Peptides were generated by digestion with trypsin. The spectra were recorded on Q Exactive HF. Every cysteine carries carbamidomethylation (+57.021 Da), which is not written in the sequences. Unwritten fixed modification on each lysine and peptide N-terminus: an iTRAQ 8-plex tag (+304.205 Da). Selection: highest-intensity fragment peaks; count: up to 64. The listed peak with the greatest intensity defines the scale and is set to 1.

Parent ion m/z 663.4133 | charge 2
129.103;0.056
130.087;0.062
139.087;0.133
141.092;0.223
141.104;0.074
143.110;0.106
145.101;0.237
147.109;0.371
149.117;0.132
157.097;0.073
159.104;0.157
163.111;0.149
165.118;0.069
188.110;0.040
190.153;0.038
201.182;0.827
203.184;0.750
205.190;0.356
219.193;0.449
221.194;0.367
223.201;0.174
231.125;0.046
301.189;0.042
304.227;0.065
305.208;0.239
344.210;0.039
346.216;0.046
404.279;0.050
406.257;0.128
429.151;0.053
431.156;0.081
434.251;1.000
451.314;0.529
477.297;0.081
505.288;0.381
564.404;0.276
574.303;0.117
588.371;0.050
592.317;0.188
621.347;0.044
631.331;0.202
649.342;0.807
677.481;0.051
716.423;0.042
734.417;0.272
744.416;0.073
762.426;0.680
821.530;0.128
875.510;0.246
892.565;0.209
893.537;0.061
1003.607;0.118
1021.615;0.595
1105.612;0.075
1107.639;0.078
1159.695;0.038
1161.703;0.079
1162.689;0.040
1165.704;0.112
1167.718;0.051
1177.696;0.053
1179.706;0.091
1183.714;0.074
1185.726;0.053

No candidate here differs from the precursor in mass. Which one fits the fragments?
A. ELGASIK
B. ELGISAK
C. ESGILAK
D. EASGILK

D (EASGILK). Matched b and y ion counts: 6 for A, 4 for B, 4 for C and 11 for D.

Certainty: secure
Peak annotations: 451.31 y1 +K; 564.40 y2 +L; 677.48 y3 +I; 821.53 y5 +SG; 892.57 y6 +A; 434.25 b1 +E; 505.29 b2 +A; 592.32 b3 +S; 649.34 b4 +G; 762.43 b5 +I; 875.51 b6 +L; 574.30 b3-H2O; 631.33 b4-H2O; 744.42 b5-H2O; 406.26 a1; 477.30 a2; 621.35 a4; 305.21 cleaved tag